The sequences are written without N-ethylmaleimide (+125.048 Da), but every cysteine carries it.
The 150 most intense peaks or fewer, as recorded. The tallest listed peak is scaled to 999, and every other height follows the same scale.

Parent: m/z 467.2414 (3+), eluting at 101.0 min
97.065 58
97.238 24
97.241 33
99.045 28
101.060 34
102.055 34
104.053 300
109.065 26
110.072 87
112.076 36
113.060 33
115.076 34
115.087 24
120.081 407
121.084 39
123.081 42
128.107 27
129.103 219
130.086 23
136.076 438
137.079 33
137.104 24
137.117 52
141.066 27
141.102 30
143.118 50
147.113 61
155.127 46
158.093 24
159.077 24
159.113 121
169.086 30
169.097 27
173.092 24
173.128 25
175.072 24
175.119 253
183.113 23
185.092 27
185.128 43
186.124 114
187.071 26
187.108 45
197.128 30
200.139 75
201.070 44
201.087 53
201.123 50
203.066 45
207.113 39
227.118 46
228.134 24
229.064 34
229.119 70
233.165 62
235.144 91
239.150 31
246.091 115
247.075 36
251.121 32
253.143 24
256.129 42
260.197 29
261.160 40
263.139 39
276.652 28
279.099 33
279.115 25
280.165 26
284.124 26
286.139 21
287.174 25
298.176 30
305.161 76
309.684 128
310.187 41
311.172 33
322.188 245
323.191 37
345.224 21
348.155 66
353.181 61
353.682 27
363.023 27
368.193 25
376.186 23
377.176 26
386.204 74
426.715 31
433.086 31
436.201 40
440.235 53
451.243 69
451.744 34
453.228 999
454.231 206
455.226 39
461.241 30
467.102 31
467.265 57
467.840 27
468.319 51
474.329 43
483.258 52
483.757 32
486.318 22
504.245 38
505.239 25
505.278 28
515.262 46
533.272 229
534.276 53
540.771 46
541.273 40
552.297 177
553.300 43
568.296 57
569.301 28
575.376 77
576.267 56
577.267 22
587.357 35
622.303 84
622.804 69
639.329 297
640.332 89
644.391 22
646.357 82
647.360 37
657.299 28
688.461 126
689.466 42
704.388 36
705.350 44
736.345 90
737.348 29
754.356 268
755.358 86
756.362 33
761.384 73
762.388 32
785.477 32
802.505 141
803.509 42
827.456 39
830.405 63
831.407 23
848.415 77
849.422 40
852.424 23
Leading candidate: GKAEFLDSVMFR (confident)
PTMs: none | Chemical formula: C63H98N16O18S | Mass error: +4.1 ppm | Explained intensity: 57% | Backbone bonds with an ion: 9 of 11 | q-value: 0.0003 | From protein: Phosphoacetylglucosamine mutase (nst, Q9VTZ4) | Protein's organism: Drosophila melanogaster | Neutral mass: 1398.702 Da
Peaks accounted for: 102.055 [immonium E] | 104.053 [immonium M] | 120.081 [b3-H2O(2+)] | 158.093 [y1-NH3] | 159.113 [internal-SV-CO] | 169.097 [b2-NH3] | 173.092 [internal-AE-CO] | 175.072 [internal-DS-CO] | 175.119 [y1] | 185.092 [b4-NH3(2+)] | 186.124 [b2] | 187.108 [internal-SV] | 200.139 [internal-KA] | 201.087 [internal-AE] | 201.123 [internal-LD-CO] | 203.066 [internal-DS] | 227.118 [y3(2+)] | 229.119 [internal-LD] | 233.165 [internal-FL-CO] | 239.150 [b3-H2O] | 251.121 [internal-MF-CO] | 261.160 [internal-FL] | 276.652 [y4(2+)] | 279.115 [internal-MF] | 305.161 [y2-NH3] | 322.188 [y2] | 323.191 [y2 13C] | 348.155 [internal-AEF] | 368.193 [b4-H2O] | 376.186 [internal-FLD] | 386.204 [b4] | 436.201 [y3-NH3] | 453.228 [y3] | 454.231 [y3 13C] | 461.241 [precursor-H2O(3+)] | 505.278 [a5] | 515.262 [b5-H2O] | 533.272 [b5] | 534.276 [b5 13C] | 552.297 [y4] | 553.300 [y4 13C] | 622.303 [y5-NH3] | 639.329 [y5] | 640.332 [y5 13C] | 646.357 [b6] | 647.360 [b6 13C] | 736.345 [y6-H2O] | 737.348 [y6-H2O 13C] | 754.356 [y6] | 755.358 [y6 13C] | 756.362 [y6 13C2] | 761.384 [b7] | 762.388 [b7 13C] | 830.405 [b8-H2O] | 831.407 [b8-H2O 13C] | 848.415 [b8] | 849.422 [b8 13C]
Likely also present: VYADGIYDLFHQGHAR [z=4] - 263.139 [b2] | 440.235 [y4] | 568.296 [y5] | 705.350 [y6] | 852.424 [y7]

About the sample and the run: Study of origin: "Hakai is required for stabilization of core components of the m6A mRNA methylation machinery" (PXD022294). Species: Drosophila melanogaster. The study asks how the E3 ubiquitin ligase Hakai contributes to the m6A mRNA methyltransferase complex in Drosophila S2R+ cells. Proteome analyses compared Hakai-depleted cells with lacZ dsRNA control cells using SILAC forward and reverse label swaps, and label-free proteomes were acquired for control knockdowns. Sample details: strain: S2R+; material: cells; silac mix: Hakai knockdown (heavy) vs lacZ control knockdown (light), forward. The enzyme used for digestion was trypsin. Spectra were recorded on Q Exactive Plus using HCD fragmentation.